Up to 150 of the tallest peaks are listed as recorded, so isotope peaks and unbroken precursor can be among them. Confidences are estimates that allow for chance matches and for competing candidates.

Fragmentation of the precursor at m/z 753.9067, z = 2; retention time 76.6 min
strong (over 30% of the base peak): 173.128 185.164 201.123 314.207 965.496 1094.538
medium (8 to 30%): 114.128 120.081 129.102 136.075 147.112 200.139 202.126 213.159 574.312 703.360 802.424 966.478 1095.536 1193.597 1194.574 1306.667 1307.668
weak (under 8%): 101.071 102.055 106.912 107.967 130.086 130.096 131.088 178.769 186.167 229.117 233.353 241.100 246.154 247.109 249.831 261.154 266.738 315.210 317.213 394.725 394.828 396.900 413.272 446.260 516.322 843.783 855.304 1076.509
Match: TVLVEYVEQEGIK (very high, 99%)
Formula: C68H111N15O23
Calculated mass: 1505.7977 Da
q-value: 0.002
Neutral mass: 1505.799 Da
Peaks accounted for:
101.071: imm(Q)
102.055: imm(E)
129.102: y_1-H2O
130.086: y_1-NH3
136.075: imm(Y)
147.112: y_1
173.128: a_2
185.164: VL-CO internal
186.167: VL-CO internal 13C
201.123: b_2
202.126: b_2 13C
213.159: VL internal
229.117: VE internal
314.207: b_3
315.210: b_3 13C
317.213: y_3
413.272: b_4
446.260: y_4
574.312: y_5
703.360: y_6
802.424: y_7
965.496: y_8
1076.509: y_9-H2O
1094.538: y_9
1095.536: y_9 13C
1193.597: y_10
1306.667: y_11
1307.668: y_11 13C

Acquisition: Organisms in this study: Physcomitrium patens and Arabidopsis thaliana. Digestion was done with trypsin. Instrument of acquisition: Q Exactive.